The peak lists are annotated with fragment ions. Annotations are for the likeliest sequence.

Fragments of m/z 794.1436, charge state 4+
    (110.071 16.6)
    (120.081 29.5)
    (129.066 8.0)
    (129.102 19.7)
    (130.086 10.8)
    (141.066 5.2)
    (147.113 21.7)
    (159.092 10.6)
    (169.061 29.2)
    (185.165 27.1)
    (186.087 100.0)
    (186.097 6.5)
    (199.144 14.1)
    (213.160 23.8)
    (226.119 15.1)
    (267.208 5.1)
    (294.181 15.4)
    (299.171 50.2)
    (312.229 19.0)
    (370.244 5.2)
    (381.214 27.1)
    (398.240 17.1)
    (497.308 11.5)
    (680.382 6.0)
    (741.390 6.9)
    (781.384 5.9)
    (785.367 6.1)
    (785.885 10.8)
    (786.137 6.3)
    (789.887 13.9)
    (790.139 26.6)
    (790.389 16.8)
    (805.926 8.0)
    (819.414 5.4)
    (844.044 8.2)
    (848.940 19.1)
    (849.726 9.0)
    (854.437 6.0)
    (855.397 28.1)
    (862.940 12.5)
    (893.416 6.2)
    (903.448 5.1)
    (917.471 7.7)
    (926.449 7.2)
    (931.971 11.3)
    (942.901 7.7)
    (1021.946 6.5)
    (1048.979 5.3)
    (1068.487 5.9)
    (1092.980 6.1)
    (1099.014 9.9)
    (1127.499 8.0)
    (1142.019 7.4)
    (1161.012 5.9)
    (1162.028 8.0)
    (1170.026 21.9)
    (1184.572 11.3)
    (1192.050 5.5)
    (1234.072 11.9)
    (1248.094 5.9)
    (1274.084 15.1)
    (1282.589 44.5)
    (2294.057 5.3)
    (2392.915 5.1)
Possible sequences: none found
Neutral mass: 3172.545 Da

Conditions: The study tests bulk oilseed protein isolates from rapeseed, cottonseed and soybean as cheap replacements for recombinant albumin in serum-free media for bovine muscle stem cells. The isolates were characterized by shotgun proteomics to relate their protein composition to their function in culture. Digest: trypsin. How were the spectra acquired? On Orbitrap Exploris 480, using HCD.